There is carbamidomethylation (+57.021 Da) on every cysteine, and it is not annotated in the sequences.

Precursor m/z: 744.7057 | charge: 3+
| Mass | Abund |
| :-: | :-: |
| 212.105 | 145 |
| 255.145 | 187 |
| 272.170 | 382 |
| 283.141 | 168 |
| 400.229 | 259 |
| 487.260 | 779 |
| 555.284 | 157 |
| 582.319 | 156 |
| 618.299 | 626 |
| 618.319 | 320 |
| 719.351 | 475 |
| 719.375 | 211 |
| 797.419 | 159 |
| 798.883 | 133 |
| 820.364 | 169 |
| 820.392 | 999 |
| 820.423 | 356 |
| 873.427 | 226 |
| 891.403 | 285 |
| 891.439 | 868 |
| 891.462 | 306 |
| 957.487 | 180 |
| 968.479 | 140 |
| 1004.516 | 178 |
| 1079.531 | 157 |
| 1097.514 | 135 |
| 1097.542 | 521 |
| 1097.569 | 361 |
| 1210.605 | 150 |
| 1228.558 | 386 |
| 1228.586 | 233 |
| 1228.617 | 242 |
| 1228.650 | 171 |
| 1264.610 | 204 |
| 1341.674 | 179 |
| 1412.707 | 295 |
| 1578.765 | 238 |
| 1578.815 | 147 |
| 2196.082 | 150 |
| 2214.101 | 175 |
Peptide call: AGTAPALGTDIEMIATTMSQPR (0.99)
PTMs: none
Calculated mass: 2231.0926 Da
Precursor error: +1.2 ppm
Backbone bonds with an ion: 11 of 21
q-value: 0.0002
Order not shown by the fragments: A1-L7, G8-I11, P21-R22
Labelled peaks:
m/z 820.39: y7
m/z 891.44: y8
m/z 487.26: y4
m/z 618.30: y5
m/z 1097.54: b12
m/z 719.35: y6
m/z 272.17: y2
m/z 1412.71: b15
m/z 400.23: y3
m/z 1228.59: b13
m/z 873.43: y8-H2O
m/z 1264.61: y11
m/z 255.15: y2-NH3
m/z 957.49: y18-H2O^2+
m/z 1341.67: b14
m/z 1004.52: y9
m/z 283.14: b4-H2O
m/z 1079.53: b12-H2O
m/z 582.32: b7
m/z 212.11: b3-H2O

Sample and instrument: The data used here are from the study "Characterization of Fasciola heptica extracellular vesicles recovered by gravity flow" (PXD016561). Derived from Fasciola hepatica. Protein digestion was performed with trypsin.